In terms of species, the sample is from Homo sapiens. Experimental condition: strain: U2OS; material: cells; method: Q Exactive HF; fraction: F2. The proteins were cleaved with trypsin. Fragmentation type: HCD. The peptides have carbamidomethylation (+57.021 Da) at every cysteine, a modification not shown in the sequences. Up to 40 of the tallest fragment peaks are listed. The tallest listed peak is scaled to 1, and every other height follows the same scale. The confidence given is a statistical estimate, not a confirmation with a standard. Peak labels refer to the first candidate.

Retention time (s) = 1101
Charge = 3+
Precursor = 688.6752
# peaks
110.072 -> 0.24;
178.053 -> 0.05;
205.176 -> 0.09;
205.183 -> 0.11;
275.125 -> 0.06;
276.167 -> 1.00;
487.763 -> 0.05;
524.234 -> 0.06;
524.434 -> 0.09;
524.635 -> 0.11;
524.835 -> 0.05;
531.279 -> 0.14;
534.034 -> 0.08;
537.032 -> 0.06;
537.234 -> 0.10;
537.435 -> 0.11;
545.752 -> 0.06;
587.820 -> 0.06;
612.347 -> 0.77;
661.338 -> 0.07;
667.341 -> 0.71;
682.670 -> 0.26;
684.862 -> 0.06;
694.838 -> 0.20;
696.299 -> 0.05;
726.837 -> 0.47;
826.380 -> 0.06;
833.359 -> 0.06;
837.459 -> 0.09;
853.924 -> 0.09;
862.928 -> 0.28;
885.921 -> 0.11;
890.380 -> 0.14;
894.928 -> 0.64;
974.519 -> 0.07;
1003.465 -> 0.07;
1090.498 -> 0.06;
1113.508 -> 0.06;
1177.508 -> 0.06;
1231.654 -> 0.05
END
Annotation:
276.17,y2+ +TR
696.30,y6+
833.36,y7+ +H
890.38,y8+ +G
1003.47,y9+ +L
1090.50,y10+ +S
545.75,y10++
726.84,y14++
612.35,b5+
837.46,b8+ +PGA
974.52,b9+ +H
487.76,b9++
531.28,b10++ +S
587.82,b11++ +L
1231.65,b12+ +G
684.86,b13++ +H
894.93,b17++
826.38,y8-CH4SO+
537.23,y10-NH3++
694.84,y14-CH4SO++
885.92,b17-H2O++
667.34,p-CH4SO+++
682.67,p-H2O+++
110.07,imm H
Proposed peptides:
1) QIVRDPGAHSLGHM[Oxidation]SADTR (90%)
Modifications: oxidation on M14
Elemental formula: C84H138N30O29S
Calculated monoisotopic mass: 2062.9967 Da
Share of listed intensity explained: 79%
Source protein: Transcription factor 20 (TCF20, Q9UGU0)
Residues: 875-893
Species: Homo sapiens
Neutral mass: 2063.004 Da
Order not shown by the fragments: Q1-D5, P6-A8, M14-D17, T18-R19